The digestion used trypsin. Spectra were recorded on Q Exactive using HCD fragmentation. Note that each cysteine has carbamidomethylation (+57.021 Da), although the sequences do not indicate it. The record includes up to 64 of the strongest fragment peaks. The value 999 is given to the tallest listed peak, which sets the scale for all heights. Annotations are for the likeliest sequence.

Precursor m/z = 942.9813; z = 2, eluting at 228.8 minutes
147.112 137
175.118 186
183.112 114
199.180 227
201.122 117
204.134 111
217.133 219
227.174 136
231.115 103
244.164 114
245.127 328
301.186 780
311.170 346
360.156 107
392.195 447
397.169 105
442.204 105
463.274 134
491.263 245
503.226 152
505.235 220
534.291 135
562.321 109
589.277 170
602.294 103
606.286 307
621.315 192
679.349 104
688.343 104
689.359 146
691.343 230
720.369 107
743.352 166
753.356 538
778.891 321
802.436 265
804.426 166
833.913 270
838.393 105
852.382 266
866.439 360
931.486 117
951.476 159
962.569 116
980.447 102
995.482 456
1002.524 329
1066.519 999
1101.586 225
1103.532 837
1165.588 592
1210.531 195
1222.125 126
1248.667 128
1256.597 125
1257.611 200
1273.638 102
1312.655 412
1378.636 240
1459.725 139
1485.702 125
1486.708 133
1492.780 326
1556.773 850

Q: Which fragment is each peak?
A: 147.112 (y1) | 204.134 (y2) | 301.186 (y3) | 606.286 (y6) | 753.356 (y7) | 866.439 (y8) | 995.482 (y9) | 1066.519 (y10) | 1165.588 (y11) | 1312.655 (y12) | 1459.725 (y13) | 1556.773 (y14) | 778.891 (y14++) | 201.122 (b2) | 720.369 (b6) | 689.359 (y7-CH4SO) | 802.436 (y8-CH4SO) | 931.486 (y9-CH4SO) | 1002.524 (y10-CH4SO) | 1101.586 (y11-CH4SO) | 1492.780 (y14-CH4SO) | 833.913 (y15-H2O++) | 183.112 (b2-H2O) | 311.170 (b3-H2O) | 217.133 (int(PF-CO)) | 245.127 (int(PF)) | 392.195 (int(PFF)) | 491.263 (int(PFFV)) | 691.343 (int(PFFVAE))

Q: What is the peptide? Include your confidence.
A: LSQPFFVAEIFTGM(ox)PGK, confident

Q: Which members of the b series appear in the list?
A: b2 and b6.